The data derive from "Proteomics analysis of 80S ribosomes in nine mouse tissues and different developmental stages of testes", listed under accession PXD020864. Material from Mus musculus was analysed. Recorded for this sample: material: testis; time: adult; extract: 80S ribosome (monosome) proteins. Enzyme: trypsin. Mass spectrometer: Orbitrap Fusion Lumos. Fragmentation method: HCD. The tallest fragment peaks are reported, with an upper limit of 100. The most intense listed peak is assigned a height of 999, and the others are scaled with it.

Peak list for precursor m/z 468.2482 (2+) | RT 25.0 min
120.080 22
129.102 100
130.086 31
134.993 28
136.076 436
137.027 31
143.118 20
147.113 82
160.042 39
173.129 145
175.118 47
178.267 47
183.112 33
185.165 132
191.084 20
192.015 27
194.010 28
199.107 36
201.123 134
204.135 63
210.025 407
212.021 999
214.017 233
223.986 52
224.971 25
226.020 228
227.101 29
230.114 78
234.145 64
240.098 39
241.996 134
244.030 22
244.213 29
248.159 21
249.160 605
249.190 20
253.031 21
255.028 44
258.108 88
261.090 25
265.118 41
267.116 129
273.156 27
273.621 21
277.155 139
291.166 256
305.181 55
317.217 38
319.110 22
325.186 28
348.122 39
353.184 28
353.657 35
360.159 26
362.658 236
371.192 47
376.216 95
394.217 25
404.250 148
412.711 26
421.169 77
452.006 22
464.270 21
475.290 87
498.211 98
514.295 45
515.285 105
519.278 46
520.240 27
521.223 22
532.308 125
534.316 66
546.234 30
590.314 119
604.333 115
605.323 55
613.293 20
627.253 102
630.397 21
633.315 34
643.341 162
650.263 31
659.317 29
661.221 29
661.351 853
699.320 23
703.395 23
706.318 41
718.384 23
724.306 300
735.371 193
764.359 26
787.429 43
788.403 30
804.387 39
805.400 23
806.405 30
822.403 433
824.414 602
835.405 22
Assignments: 147.11 [y1 +K] | 234.15 [y2 +S] | 305.18 [y3 +A] | 376.22 [y4 +A] | 475.29 [y5 +V] | 604.33 [y6 +E] | 735.37 [y7 +M] | 822.40 [y8 +S] | 201.12 [b2 +IS] | 129.10 [y1-H2O] | 130.09 [y1-NH3] | 804.39 [y8-H2O] | 183.11 [b2-H2O] | 173.13 [a2]
Call: ISMEVAASK
Confidence: 90%
Alternative assignments: none found
Precursor error: +2.6 ppm; Intensity explained: 16%; Bond coverage: 8 of 8; Measured neutral mass: 934.482 Da; Residues whose order the peaks leave open: none